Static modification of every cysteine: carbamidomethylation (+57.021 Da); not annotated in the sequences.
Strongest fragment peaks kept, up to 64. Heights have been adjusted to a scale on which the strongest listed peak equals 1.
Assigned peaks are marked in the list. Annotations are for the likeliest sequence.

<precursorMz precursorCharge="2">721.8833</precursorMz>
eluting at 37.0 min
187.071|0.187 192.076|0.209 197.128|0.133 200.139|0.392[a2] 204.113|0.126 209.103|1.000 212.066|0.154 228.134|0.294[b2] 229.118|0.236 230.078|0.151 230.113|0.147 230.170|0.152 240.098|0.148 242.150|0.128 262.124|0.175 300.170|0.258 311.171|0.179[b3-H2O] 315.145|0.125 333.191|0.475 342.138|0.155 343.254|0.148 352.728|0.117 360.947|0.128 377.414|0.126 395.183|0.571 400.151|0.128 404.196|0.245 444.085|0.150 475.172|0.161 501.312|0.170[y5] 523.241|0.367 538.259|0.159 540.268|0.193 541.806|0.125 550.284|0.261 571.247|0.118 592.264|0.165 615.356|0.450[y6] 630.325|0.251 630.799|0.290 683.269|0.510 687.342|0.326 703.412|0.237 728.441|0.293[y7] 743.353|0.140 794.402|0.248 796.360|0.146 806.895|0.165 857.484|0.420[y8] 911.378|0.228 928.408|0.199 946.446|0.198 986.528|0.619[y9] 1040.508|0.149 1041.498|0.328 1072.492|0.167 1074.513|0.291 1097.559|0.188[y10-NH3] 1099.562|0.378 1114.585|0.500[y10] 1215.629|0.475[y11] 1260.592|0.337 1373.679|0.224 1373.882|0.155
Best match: NLTQEEINAALAR (99%)
Mods: none; Calculated monoisotopic mass: 1441.7525 Da; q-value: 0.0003; From protein: Peroxisomal membrane protein PEX14 (CTHT_0043690, G0S8W7); Protein positions: 36-48; Protein's organism: Chaetomium thermophilum; Neutral mass: 1441.752 Da

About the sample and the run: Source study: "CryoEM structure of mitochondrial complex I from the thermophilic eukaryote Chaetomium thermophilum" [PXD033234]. The sample is from Thermochaetoides thermophila. Sample details: material: purified mitochondrial complex I. The protease used was trypsin. Which instrument and fragmentation? Orbitrap Fusion Lumos and HCD.